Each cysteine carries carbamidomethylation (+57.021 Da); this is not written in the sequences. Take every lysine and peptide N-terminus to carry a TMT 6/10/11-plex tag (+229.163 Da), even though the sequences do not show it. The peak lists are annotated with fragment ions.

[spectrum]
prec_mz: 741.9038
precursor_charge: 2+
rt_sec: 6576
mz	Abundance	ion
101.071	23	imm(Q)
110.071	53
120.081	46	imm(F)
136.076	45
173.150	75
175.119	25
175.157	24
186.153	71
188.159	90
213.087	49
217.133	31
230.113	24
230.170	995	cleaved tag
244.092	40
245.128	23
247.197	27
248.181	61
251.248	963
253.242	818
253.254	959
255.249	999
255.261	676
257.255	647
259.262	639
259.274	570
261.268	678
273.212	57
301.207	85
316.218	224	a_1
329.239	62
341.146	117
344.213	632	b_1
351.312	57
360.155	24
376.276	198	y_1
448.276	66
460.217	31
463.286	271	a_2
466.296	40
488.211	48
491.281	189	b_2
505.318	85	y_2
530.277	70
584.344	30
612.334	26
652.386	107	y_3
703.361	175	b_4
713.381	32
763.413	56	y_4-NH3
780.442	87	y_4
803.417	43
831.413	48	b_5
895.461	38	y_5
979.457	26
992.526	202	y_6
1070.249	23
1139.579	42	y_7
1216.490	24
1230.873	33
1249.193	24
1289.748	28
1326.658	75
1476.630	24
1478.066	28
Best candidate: NFPDQFEK (0.99)
PTMs: only the fixed ones; Formula: C63[13C]8H105N13[15N]2O19; Calculated mass: 1481.7920 Da; Explained intensity: 28%; Backbone bonds with an ion: 7 of 7; Protein match: Carboxypeptidase D (MGAL_10B083876, A0A8B6FJR5); Measured neutral mass: 1481.793 Da; Order not shown by the fragments: none

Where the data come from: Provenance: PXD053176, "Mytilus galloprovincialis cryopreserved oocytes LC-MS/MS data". The sample was obtained from Mytilus galloprovincialis. Recorded for this sample: material: oocytes; multiplexed conditions: seawater control, DMSO 1.5 M, ethylene glycol 1.5 M, each cryoprotectant with flash freezing or monitored slow freezing; fraction: 4. Protein cleavage by trypsin. MS/MS acquired on LTQ Orbitrap Elite.